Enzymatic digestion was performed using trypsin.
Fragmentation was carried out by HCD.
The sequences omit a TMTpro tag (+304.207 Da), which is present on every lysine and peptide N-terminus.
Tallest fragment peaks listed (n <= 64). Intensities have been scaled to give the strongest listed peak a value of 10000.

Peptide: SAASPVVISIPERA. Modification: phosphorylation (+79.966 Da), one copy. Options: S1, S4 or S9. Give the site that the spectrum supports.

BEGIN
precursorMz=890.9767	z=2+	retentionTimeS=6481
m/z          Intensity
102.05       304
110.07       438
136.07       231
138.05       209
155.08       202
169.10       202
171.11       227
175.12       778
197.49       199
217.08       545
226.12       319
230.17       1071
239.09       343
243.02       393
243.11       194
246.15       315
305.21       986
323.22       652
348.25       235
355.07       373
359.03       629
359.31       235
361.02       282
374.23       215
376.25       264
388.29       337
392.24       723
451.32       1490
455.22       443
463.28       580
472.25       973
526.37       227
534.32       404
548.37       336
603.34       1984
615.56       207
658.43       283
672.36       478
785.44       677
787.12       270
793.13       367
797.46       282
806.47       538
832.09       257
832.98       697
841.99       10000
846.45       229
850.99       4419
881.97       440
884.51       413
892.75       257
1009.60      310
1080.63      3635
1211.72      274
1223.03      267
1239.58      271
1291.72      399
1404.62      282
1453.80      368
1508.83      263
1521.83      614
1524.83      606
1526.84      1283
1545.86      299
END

Localized to S4: SAAS[Phospho]PVVISIPERA. Checked against b(1) at 392.24, b(2) at 463.28 and b(3) at 534.32: S4 fits, no fit for S1. There is a fit between y(6) at 672.36, y(7) at 785.44 and y(10) at 1080.63 and S4, and none between y(6) at 672.36, y(7) at 785.44 and y(10) at 1080.63 and S9.

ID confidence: almost certain, 99%
Marked peaks: Imm-E = 102.05; y(2) = 246.15; intact tag = 305.21; b(1) = 392.24; y(4)-NH3 = 455.22; b(2) = 463.28; y(4) = 472.25; b(3) = 534.32; b(4)-H3PO4 = 603.34; y(6) = 672.36; y(7) = 785.44; b(13)-H3PO4²⁺ = 797.46; p-H3PO4²⁺ = 841.99; b(13)²⁺ = 846.45; p-H2O²⁺ = 881.97; y(8) = 884.51; y(10) = 1080.63; b(10)-H3PO4 = 1211.72; y(13)-H3PO4 = 1291.72